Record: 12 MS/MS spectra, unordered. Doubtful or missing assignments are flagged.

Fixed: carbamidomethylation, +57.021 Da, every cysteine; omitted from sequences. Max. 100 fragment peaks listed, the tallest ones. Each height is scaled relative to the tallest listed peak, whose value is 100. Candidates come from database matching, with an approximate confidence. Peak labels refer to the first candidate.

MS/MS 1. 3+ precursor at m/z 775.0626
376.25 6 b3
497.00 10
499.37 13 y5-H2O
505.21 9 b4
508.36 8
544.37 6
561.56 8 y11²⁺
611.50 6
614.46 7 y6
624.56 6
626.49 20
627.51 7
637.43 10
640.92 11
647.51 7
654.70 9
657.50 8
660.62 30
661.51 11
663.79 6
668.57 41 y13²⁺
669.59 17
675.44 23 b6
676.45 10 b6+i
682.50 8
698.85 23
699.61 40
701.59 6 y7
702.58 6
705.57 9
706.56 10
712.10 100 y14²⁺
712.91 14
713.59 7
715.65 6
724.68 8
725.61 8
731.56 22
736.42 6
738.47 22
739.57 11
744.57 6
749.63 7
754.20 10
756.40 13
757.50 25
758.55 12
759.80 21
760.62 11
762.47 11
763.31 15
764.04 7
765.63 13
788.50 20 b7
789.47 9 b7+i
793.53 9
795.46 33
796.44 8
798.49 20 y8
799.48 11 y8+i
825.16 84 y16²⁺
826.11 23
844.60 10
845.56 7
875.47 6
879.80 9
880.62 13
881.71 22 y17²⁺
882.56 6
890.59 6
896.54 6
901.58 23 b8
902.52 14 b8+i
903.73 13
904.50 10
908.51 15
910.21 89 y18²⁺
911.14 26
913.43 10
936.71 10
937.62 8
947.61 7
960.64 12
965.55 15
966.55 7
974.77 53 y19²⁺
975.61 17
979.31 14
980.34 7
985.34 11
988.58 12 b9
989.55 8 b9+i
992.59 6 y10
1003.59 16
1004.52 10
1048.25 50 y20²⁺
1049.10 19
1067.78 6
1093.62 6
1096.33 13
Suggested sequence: DLFEGLLISDVEGHPSPGVAE[Methyl]K
Est. probability: 80%
Alternatives: none found

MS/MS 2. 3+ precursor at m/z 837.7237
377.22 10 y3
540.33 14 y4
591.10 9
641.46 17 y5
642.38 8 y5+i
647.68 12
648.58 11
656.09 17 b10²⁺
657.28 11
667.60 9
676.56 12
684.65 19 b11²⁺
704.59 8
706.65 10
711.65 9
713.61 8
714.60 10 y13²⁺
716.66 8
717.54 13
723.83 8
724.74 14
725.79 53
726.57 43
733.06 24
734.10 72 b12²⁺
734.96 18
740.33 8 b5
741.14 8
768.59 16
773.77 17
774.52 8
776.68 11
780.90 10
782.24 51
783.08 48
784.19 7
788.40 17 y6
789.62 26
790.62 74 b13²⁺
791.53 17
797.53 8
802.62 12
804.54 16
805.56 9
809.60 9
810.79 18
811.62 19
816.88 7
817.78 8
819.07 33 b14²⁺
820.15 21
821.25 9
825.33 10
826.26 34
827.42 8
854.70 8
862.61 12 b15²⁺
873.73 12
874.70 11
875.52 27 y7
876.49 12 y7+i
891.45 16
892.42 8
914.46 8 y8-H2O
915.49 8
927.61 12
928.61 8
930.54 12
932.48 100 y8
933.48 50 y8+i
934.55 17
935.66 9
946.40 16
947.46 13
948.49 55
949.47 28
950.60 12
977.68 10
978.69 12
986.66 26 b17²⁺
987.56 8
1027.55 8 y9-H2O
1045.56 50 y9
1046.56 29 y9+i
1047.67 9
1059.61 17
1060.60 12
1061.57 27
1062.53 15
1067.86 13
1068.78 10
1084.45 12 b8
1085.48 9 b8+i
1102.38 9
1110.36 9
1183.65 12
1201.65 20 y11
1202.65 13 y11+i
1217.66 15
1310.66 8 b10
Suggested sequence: YRYEQDDNP[Oxidation]LGVIGSFTYTEK
Est. probability: 65%
Alternatives: none found

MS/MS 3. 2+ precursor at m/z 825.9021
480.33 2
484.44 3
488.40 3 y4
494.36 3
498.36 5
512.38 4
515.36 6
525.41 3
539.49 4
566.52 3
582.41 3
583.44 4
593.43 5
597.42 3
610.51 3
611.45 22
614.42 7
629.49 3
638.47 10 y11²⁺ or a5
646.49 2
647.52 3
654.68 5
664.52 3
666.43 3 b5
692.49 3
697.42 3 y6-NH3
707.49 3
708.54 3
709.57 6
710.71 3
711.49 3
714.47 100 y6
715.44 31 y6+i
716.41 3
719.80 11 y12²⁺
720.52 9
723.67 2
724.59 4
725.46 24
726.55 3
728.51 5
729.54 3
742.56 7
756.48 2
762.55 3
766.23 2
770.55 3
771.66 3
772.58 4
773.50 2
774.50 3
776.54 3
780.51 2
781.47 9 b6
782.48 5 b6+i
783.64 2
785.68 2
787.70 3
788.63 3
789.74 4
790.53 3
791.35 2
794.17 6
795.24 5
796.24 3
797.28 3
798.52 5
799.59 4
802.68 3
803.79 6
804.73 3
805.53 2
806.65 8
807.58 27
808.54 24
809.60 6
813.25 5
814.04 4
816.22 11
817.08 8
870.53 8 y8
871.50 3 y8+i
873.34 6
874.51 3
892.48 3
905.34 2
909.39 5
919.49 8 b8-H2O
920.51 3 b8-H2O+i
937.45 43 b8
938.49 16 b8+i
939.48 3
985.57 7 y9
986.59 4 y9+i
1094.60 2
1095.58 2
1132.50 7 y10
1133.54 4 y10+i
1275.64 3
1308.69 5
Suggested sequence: VLYE[Methyl]M[Oxidation]DGVPEELAR
Est. probability: 90%
Alternatives: none found
Mods: methylation on E4 and oxidation on M5
Formula: C72H115N17O25S
Precursor mass error: -4.5 ppm

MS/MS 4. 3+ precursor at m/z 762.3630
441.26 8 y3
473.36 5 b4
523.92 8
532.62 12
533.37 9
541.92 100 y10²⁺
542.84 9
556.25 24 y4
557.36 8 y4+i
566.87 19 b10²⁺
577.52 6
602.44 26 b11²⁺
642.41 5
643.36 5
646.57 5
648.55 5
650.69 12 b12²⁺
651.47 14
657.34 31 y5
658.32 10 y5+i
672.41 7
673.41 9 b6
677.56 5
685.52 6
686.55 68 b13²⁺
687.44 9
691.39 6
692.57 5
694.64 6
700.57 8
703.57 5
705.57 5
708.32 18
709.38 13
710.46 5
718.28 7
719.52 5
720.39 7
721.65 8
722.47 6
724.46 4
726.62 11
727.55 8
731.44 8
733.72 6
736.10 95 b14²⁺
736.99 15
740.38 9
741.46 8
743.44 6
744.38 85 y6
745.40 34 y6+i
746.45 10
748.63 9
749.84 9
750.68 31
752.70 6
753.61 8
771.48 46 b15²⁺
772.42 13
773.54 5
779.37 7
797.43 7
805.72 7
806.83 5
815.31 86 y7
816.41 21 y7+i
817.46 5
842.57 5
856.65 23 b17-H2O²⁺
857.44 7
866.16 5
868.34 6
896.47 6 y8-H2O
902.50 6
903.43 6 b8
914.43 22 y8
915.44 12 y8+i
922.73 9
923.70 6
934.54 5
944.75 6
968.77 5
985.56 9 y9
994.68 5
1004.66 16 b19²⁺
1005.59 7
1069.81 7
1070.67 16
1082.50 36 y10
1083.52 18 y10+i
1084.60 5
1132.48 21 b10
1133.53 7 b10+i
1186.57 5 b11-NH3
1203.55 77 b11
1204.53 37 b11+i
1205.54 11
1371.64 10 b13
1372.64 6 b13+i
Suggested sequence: VPYIAQ[Deamidated]VMNDAPAVASTDYMK
Est. probability: 90%
Alternatives: VPYIAQVMN[Deamidated]DAPAVASTDYMK (5%)
Localization is not certain.
Mods: deamidation on Q6
Formula: C101H157N23O33S2
Precursor mass error: -3.7 ppm

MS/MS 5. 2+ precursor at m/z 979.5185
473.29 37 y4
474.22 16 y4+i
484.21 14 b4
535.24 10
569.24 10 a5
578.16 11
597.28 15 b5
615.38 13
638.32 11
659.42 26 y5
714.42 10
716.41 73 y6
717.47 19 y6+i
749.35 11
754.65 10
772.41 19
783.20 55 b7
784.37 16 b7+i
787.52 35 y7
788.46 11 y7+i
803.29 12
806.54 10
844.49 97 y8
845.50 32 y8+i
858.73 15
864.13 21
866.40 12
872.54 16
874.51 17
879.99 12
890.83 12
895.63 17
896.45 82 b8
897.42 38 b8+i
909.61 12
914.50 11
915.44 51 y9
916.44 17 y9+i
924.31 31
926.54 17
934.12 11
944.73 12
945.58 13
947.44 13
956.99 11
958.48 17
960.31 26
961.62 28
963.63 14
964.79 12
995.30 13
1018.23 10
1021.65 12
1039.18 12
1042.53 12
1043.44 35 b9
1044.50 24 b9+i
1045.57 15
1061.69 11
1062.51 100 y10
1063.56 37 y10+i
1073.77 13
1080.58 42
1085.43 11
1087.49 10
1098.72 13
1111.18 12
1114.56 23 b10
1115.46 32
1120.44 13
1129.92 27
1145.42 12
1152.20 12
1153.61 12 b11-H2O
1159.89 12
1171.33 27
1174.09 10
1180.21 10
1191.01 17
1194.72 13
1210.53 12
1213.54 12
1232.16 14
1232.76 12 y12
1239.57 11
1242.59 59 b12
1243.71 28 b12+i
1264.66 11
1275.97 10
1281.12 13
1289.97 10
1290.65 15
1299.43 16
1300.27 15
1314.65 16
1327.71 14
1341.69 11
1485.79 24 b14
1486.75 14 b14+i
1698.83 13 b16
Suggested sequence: [Formyl]-IVNELEGIFAGAGWNVIK
Est. probability: 90%
Alternatives: none found
Mods: formylation on the N-terminus
Formula: C91H140N22O26
Precursor mass error: -4.3 ppm

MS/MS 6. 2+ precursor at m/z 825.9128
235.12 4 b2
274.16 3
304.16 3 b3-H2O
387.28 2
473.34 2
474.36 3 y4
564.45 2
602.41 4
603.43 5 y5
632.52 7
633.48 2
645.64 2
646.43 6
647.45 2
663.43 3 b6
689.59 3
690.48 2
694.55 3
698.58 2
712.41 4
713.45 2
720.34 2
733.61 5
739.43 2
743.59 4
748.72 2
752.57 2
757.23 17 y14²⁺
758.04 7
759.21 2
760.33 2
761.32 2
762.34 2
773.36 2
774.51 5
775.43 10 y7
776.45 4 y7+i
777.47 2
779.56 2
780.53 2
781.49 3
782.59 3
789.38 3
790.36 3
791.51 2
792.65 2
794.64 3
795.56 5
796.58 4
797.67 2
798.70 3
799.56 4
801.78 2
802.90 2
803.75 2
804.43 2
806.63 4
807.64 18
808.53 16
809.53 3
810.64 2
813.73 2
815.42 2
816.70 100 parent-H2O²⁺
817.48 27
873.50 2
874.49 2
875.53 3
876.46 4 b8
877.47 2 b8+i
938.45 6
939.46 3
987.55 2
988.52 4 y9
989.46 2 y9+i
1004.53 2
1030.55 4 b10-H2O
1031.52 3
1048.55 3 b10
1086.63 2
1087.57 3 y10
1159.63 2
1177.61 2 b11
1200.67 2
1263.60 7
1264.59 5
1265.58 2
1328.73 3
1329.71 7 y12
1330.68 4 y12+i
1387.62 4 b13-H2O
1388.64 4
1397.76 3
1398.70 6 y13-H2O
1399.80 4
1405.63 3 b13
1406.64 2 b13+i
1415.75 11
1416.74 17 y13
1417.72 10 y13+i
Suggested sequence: HPSEIVNVGDEIN[Deamidated]VK
Est. probability: 98%
Alternatives: none found
Mods: deamidation on N13
Formula: C71H115N19O26
Precursor mass error: -9.1 ppm

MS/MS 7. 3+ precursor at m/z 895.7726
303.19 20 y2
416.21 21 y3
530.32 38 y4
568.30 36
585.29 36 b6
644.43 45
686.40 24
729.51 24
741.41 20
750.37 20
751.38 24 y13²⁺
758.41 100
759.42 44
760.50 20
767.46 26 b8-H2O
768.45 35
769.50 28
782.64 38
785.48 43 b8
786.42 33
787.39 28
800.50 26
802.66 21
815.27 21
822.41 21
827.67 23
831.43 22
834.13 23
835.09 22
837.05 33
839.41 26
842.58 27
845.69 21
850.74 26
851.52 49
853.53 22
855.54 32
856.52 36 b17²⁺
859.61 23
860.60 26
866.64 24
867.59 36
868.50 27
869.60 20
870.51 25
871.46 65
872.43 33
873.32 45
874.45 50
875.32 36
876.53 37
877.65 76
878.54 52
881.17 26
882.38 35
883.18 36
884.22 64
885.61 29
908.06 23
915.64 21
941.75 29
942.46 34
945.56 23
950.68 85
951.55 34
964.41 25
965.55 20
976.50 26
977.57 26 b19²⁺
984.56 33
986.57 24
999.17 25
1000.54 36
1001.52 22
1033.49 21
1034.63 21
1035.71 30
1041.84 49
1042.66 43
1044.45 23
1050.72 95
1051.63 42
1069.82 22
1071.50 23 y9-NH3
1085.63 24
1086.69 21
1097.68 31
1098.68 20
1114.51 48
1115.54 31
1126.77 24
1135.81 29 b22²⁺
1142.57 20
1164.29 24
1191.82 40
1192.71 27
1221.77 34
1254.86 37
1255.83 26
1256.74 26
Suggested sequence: NANDGISLVQTAEGNLNEIN[Deamidated]SNLQR
Est. probability: 30%
Alternatives: NANDGISLVQTAEGNLNEINSNLQR at M+1 (20%); NANDGISLVQTAEGNLNEINSN[Deamidated]LQR (5%)

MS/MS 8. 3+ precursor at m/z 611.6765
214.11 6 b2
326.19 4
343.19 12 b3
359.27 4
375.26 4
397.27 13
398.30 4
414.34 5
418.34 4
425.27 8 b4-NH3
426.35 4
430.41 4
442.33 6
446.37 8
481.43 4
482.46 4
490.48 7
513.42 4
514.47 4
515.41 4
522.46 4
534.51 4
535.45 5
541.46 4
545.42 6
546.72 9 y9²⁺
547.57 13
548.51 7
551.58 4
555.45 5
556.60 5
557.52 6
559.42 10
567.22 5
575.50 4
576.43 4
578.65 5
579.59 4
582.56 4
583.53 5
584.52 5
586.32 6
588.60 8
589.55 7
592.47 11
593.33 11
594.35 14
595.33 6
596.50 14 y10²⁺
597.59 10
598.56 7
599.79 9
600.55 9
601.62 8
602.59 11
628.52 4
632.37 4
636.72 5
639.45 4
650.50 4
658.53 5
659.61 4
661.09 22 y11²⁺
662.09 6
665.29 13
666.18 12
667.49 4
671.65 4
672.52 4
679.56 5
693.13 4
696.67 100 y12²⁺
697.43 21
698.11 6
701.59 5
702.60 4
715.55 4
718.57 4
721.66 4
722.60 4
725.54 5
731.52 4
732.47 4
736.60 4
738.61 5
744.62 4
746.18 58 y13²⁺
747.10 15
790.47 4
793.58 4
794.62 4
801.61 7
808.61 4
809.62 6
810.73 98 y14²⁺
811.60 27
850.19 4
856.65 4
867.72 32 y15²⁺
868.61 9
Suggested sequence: VNQ[Deamidated]VAEVLQLAHLLER
Est. probability: 80%
Alternatives: VN[Deamidated]QVAEVLQLAHLLER (10%)
Localization is not certain.

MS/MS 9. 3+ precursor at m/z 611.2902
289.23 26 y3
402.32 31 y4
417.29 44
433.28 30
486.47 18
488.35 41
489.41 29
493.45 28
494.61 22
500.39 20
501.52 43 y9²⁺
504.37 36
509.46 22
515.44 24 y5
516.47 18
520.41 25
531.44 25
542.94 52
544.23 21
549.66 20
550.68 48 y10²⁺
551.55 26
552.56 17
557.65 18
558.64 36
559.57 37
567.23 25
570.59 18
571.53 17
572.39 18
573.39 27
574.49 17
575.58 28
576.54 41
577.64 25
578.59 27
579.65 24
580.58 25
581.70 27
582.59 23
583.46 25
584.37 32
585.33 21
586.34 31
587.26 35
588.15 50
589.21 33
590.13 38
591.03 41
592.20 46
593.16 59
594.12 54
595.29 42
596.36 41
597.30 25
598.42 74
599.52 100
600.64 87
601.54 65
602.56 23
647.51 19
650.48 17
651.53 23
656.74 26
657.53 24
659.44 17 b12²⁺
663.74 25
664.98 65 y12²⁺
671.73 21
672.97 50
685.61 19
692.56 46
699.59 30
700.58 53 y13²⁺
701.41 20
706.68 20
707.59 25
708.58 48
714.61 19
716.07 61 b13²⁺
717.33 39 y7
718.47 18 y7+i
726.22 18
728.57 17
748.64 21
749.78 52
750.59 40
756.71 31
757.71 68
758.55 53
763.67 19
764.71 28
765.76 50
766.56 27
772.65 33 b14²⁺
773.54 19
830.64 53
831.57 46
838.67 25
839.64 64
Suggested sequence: [Acetyl]-AGFDAIDVHM[Oxidation]SDLLGGR
Est. probability: 75%
Alternatives: [Acetyl]-AGFDAIDVH[Oxidation]MSDLLGGR (10%)
Localization is not certain.

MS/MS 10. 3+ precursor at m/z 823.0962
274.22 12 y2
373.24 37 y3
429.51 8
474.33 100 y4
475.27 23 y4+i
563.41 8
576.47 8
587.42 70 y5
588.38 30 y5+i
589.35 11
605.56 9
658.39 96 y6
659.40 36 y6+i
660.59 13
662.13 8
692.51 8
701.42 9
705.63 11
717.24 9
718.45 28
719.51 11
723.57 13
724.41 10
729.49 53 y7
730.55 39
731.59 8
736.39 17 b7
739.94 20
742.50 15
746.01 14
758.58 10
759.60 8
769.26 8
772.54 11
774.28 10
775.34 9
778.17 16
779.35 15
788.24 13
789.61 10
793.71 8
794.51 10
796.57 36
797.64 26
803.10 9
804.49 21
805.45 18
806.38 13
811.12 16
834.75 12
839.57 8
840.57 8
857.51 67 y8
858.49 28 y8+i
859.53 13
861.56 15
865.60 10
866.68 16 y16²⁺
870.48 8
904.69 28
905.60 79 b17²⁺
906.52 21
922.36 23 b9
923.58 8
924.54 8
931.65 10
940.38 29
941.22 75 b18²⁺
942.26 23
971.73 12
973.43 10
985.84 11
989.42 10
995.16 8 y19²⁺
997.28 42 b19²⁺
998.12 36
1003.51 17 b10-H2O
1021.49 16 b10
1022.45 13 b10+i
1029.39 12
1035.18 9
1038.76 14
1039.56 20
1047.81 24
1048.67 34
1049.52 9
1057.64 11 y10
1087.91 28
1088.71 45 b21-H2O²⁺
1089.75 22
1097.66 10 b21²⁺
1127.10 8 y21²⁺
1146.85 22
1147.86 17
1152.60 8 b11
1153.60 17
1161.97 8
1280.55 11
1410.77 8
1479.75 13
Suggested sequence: LTYTGSLGEVMQ[Deamidated]ESIQAALTVVR
Est. probability: 85%
Alternatives: none found
Mods: deamidation on Q12
Formula: C107H179N27O37S
Precursor mass error: -0.3 ppm

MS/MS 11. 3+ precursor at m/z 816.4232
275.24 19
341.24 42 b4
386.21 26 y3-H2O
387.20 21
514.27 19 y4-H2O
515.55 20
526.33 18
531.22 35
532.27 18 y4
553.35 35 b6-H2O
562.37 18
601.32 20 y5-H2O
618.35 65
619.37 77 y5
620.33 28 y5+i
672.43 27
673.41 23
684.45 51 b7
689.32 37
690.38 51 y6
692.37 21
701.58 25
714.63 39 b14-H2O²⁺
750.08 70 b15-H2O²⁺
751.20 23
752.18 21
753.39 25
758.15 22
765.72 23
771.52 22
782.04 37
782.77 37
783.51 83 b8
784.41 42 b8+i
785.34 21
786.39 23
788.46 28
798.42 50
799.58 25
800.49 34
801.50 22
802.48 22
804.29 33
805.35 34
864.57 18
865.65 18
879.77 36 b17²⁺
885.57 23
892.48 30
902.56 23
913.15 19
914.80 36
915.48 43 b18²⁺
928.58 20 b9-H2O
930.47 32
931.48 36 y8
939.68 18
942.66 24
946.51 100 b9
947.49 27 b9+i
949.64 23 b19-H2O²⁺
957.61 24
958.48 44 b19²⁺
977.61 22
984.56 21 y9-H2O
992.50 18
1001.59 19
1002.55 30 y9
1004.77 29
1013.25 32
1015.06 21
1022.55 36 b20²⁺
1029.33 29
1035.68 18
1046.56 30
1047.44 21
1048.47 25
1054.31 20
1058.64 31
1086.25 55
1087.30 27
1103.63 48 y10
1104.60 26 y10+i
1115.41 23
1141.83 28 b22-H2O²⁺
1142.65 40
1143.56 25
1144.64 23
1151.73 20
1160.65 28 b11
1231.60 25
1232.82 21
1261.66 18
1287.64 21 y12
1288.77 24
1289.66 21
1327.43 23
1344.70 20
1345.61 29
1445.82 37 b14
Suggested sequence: GALVDDIVYTIALTAIQASQQQQ[Deamidated]
Est. probability: 50%
Alternatives: GALVDDIVYTIALTAIQASQQ[Deamidated]QQ (25%); GALVDDIVYTIALTAIQASQQQ[Deamidated]Q (15%)
Localization is not certain.

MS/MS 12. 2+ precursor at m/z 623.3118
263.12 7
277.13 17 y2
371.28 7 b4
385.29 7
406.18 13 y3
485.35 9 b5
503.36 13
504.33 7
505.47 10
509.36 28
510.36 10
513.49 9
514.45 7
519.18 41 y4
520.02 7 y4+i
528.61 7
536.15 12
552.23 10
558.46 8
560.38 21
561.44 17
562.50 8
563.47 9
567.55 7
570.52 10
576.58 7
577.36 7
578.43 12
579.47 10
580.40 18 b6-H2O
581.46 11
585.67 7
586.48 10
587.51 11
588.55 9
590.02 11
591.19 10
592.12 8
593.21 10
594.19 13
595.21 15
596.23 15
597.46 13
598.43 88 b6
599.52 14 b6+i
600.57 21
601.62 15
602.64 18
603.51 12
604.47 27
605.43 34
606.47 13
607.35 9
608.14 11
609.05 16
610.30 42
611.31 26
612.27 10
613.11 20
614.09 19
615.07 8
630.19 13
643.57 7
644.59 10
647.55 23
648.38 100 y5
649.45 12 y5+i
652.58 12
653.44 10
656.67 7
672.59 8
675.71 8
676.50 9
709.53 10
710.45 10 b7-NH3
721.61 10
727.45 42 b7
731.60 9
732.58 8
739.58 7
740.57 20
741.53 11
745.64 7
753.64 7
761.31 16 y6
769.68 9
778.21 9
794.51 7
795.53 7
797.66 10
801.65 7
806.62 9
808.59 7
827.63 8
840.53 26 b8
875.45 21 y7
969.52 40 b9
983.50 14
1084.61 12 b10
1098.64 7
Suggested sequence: SLGINIELEDE[Methyl]
Est. probability: 60%
Alternatives: SLGINIELE[Methyl]DE (15%); SLGINIELED[Methyl]E (15%)
Localization is not certain.

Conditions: The study profiles the proteome of Salmonella enterica serovar Typhimurium cells infected with the giant phage SPN3US. It compares them with an uninfected culture at 20 minutes post infection. Each sample's gel lane was cut into six slices that were analysed separately. Cells pelleted and boiled in SDS buffer; SDS-PAGE with six gel slices per lane; TCEP reduction, iodoacetamide alkylation, trypsin digestion; label-free HPLC-ESI-MS/MS on an LTQ Orbitrap Velos Pro. Proteins were cut into peptides with trypsin. Mass spectrometer used: LTQ Orbitrap Velos. Fragments were measured at unit resolution, so match them within 0.5 m/z.